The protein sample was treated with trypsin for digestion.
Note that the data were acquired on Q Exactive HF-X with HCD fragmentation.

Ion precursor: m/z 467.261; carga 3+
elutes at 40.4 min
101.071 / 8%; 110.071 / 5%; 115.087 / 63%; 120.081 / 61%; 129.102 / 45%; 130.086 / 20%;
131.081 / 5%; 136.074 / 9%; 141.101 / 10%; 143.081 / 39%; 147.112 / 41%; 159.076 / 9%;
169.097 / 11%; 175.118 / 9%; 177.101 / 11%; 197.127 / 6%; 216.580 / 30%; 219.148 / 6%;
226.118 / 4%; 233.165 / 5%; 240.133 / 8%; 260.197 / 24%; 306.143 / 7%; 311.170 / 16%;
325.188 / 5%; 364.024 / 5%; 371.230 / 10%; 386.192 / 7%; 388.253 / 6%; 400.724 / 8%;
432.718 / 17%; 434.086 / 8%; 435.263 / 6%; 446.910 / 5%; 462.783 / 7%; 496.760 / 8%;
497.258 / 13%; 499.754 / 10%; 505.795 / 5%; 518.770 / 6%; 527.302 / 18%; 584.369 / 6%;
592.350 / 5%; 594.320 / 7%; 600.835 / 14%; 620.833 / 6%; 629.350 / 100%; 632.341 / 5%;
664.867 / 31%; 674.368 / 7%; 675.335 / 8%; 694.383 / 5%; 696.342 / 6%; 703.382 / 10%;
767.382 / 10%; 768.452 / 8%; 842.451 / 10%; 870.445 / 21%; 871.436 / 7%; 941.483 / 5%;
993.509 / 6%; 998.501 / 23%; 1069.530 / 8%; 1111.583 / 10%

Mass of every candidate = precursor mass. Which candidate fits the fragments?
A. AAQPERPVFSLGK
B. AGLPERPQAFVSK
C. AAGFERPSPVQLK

AAGFERPSPVQLK, labeled C. Matched b and y ions per candidate: 4 for A, 2 for B and 11 for C.

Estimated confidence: very strong, 99%
Peak assignments: y11++ at 629.35 | a2+ at 115.09 | imm(F) at 120.08 | y1-H2O+ at 129.10 | y1+ at 147.11 | b2+ at 143.08 | y12++ at 664.87 | y2+ at 260.20 | y1-NH3+ at 130.09 | y9++ at 527.30 | y10++ at 600.84 | y3-NH3+ at 371.23 | y7+ at 768.45 | imm(Q) at 101.07 | y8++ at 462.78 | y11-NH3++ at 620.83 | y3+ at 388.25 | y5+ at 584.37 | internal PV at 197.13 | internal PVQ at 325.19